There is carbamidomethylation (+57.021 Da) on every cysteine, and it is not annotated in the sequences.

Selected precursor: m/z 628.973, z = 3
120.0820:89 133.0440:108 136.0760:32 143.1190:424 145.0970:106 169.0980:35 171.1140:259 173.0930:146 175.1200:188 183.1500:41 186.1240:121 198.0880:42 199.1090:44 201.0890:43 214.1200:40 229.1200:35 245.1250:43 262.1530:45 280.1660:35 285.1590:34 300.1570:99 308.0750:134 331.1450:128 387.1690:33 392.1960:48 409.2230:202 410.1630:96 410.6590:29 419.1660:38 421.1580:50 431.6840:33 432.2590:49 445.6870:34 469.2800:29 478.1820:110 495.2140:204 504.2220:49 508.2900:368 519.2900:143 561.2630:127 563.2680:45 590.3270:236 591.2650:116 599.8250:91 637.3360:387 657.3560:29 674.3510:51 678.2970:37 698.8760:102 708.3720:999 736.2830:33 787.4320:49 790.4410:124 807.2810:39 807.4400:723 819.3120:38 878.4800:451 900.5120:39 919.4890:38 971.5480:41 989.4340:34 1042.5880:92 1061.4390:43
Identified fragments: y1 +R at 175.1200, y2 +S at 262.1530, y3 +F at 409.2230, y4 +V at 508.2900, y5 +E at 637.3360, y6 +A at 708.3720, y7 +V at 807.4400, y8 +A at 878.4800, b2 +AV at 171.1140, b3 +C at 331.1450, b4 +M[+15.9949] at 478.1820, b5 +I at 591.2650, b6 +S at 678.2970, y2-NH3 at 245.1250, y3-NH3 at 392.1960, b9-H2O at 989.4340, b10-NH3 at 1061.4390, a2 at 143.1190, a5 at 563.2680, int TA-CO at 145.0970, int TA at 173.0930, int AE at 201.0890, int EV at 229.1200, int VAE at 300.1570, int CM[+15.9949] at 308.0750, int CM[+15.9949]I at 421.1580, imm(F) at 120.0820, imm(C(cam)) at 133.0440
Likeliest peptide: AVCM[+15.9949]ISNNTAVAEVFSR (99%)
PTMs: oxidation on M4
Theoretical neutral mass: 1883.8870 Da
Backbone bonds with an ion: 13 of 16
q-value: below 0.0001

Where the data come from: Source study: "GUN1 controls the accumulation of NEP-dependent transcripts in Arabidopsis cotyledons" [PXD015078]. Derived from Arabidopsis thaliana. Sample details: strain: Col-0; genotype: wild type; material: seedlings (cotyledons); treatment: lincomycin; time: 6 days after sowing; extract: soluble protein fraction. Peptides were generated by digestion with trypsin. Measured on Q Exactive.